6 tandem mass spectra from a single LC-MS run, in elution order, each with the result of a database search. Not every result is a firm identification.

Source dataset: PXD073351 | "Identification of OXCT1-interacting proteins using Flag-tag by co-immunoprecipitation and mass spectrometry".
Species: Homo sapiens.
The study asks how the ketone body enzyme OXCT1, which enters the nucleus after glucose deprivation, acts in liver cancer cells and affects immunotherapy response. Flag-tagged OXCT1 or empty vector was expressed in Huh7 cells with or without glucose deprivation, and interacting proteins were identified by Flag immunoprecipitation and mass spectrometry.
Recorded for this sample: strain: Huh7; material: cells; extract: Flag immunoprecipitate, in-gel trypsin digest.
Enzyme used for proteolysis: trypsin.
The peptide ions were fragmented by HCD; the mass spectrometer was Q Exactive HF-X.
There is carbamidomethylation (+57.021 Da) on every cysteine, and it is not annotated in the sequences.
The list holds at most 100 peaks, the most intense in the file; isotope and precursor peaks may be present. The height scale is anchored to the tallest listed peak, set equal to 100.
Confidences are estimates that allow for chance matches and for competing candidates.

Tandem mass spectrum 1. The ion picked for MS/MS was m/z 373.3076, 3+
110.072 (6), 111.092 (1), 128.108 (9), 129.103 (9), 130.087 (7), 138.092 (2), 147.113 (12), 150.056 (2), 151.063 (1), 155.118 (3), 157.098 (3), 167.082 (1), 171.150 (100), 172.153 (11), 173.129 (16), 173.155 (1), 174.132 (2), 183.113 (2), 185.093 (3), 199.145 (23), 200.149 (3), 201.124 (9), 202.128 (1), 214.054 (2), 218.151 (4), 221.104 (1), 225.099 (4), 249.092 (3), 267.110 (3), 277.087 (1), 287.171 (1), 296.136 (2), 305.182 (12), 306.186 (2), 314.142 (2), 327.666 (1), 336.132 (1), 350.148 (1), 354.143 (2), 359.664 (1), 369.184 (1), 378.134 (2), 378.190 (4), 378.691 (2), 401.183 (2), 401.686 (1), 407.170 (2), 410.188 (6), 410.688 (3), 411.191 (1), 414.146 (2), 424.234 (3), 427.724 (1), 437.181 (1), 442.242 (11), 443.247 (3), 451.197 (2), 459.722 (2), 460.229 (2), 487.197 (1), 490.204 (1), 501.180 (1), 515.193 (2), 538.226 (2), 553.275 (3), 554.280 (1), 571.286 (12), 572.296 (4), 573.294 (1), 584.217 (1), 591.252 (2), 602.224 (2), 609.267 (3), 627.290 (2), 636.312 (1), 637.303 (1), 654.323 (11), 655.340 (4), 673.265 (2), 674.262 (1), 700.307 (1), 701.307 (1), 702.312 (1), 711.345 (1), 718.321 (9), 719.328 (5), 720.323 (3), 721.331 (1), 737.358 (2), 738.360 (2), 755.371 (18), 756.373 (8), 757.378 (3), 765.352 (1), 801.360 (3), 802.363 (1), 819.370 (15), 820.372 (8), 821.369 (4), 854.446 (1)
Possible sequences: unidentified
Measured neutral mass: 1116.901 Da
Seems to contain ions of: VVVTM(+15.99)EHSAK/3 at m/z 372.86, with y1 = 147.113 | b2 = 199.145 | y2 = 218.151 | y3 = 305.182 | y4 = 442.242 | y5 = 571.286 | y6 = 718.321 | y7 = 819.370

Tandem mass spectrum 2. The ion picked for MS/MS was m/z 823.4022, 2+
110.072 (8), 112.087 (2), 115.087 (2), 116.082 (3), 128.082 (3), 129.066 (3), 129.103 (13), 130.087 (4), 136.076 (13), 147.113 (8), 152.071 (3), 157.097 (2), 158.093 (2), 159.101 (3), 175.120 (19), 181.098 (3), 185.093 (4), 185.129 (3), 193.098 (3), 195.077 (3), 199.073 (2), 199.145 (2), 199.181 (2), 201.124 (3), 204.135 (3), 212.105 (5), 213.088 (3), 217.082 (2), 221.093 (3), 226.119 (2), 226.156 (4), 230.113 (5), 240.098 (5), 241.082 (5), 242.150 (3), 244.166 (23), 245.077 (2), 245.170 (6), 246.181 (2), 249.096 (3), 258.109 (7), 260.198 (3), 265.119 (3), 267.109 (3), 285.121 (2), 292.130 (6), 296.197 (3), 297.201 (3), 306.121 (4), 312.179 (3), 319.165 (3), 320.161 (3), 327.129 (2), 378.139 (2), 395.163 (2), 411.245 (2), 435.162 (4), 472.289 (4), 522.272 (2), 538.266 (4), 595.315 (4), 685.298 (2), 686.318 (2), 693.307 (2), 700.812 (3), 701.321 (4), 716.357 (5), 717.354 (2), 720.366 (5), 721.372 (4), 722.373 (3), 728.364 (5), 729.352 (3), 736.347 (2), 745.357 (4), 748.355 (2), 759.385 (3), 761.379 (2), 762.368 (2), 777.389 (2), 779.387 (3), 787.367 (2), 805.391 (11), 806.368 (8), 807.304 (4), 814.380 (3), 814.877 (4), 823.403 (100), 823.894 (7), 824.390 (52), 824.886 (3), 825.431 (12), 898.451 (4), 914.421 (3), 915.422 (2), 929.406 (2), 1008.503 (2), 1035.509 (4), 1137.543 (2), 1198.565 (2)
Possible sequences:
1) GVYQYHWQSHNVK	75%
Measured neutral mass: 1644.790 Da
Labelled peaks: y1 = 147.113 | y2 = 246.181 | y7 = 898.451 | y8 = 1035.509 | y9 = 1198.565 | y11^2 = 745.357 | b2 = 157.097 | b3 = 320.161 | b6 = 748.355 | b11^2 = 700.812 | y1-17 = 130.087 | y11-18^2 = 736.347 | a2 = 129.103 | p-18^2 = 814.380 | p-17^2 = 814.877 | p^2 = 823.403 | imm(H) = 110.072 | imm(Y) = 136.076

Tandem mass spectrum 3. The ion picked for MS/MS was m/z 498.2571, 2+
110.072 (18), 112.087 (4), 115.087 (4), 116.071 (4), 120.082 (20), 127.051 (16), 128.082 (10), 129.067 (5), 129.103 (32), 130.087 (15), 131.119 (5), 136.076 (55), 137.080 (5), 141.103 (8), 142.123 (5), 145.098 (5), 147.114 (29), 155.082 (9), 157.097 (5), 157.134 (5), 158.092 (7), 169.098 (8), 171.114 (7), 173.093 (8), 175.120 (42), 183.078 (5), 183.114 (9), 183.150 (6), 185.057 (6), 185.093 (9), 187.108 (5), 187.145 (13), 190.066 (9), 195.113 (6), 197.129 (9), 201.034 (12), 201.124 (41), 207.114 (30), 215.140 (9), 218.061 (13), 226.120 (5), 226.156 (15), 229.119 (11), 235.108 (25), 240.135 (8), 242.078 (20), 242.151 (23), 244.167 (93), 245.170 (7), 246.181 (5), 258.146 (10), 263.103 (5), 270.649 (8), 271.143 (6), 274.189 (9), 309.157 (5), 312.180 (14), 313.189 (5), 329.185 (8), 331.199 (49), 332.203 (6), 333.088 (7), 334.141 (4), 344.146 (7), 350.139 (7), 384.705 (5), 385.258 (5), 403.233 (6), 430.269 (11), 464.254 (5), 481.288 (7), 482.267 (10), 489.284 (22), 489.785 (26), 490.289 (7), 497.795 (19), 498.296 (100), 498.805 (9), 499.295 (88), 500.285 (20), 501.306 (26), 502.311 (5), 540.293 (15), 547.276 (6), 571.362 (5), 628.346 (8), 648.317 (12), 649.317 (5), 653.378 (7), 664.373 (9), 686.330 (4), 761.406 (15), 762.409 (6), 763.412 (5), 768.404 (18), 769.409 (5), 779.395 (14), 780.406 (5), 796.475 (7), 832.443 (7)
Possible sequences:
1) YALTGDEVK	90%
PTMs: none
Molecular formula: C44H70N10O16
Matched intensity: 18%
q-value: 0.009
Measured neutral mass: 994.500 Da
Labelled peaks: y1 = 147.114 | y2 = 246.181 | y5 = 547.276 | y6 = 648.317 | y7 = 761.406 | y8 = 832.443 | b2 = 235.108 | y1-18 = 129.103 | y1-17 = 130.087 | a2 = 207.114 | imm(Y) = 136.076 | imm(Y) M+1 = 137.080 | y6 M+1 = 649.317 | y7 M+1 = 762.409 | y7 M+2 = 763.412
Probable co-eluting peptide: DIDIHEVR/2 at m/z 498.76, with y1 = 175.120 | b2 = 229.119 | y2 = 274.189 | b3 = 344.146 | y3 = 403.233 | y4 = 540.293 | y5 = 653.378 | y6 = 768.404

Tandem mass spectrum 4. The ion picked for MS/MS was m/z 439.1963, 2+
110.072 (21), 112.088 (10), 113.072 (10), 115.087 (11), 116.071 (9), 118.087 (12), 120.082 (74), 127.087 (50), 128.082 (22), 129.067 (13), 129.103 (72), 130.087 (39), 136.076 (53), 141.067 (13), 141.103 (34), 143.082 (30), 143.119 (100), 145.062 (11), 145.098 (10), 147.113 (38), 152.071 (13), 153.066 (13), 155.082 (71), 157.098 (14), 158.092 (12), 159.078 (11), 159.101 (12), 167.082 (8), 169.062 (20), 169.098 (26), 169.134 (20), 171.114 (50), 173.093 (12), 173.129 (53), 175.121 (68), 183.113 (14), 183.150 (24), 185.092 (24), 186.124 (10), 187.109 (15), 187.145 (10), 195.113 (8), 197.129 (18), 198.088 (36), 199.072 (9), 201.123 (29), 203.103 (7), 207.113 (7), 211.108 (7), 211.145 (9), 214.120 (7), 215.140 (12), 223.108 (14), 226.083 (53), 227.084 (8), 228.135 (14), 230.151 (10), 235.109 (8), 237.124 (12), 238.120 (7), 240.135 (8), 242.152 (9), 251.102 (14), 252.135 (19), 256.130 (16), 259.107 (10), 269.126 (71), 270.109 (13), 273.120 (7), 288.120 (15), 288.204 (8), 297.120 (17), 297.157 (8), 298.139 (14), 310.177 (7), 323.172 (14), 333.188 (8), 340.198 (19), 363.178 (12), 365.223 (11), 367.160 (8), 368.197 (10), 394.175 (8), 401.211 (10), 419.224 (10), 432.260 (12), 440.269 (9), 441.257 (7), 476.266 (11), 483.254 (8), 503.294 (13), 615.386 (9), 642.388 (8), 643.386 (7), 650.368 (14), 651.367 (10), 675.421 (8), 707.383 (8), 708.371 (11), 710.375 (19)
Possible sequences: unidentified
Measured neutral mass: 876.378 Da

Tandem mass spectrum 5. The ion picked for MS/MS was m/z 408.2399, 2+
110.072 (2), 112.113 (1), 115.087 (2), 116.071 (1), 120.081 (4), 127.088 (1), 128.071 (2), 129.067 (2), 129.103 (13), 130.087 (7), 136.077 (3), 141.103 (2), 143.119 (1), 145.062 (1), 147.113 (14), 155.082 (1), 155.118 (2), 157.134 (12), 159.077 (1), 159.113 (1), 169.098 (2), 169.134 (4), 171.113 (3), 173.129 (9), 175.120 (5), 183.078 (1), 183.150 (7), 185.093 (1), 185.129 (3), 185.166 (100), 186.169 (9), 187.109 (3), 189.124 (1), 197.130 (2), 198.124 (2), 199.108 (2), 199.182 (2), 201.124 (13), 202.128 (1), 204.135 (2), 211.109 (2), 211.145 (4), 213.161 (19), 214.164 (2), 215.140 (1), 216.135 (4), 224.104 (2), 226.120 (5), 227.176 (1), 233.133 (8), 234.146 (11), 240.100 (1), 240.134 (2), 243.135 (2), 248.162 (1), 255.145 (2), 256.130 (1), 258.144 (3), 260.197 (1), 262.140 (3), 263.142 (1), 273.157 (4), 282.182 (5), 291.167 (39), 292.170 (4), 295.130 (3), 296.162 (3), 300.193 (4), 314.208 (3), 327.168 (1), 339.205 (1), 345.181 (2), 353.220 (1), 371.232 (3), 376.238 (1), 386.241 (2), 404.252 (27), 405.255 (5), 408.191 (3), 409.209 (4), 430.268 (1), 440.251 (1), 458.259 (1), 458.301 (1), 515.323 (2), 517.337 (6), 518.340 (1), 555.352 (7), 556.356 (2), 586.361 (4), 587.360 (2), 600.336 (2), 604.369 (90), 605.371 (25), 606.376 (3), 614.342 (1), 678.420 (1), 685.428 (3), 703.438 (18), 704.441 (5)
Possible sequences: none found
Measured neutral mass: 814.465 Da

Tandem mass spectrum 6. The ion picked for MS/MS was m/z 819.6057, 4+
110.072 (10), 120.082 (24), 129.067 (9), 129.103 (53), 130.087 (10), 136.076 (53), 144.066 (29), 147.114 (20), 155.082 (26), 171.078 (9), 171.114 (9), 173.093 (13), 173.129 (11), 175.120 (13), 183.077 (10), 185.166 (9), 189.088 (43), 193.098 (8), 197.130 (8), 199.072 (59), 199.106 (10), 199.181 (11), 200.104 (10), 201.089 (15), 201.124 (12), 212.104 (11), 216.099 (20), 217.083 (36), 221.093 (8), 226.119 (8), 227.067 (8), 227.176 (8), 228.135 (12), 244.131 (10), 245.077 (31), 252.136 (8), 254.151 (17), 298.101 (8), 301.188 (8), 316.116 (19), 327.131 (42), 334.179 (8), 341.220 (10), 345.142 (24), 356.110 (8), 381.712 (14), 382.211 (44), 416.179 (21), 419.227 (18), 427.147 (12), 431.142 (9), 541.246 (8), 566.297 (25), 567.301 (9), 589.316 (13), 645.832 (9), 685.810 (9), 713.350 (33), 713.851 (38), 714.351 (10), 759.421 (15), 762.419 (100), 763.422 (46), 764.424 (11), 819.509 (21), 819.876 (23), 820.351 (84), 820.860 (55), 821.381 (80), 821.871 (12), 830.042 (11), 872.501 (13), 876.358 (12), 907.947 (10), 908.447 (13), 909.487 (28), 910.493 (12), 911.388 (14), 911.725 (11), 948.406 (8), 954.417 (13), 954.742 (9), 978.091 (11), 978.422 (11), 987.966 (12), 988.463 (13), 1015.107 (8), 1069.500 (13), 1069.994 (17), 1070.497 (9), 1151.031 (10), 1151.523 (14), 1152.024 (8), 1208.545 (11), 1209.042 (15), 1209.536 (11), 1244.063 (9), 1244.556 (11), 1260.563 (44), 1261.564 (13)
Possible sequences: not identified
Measured neutral mass: 3274.394 Da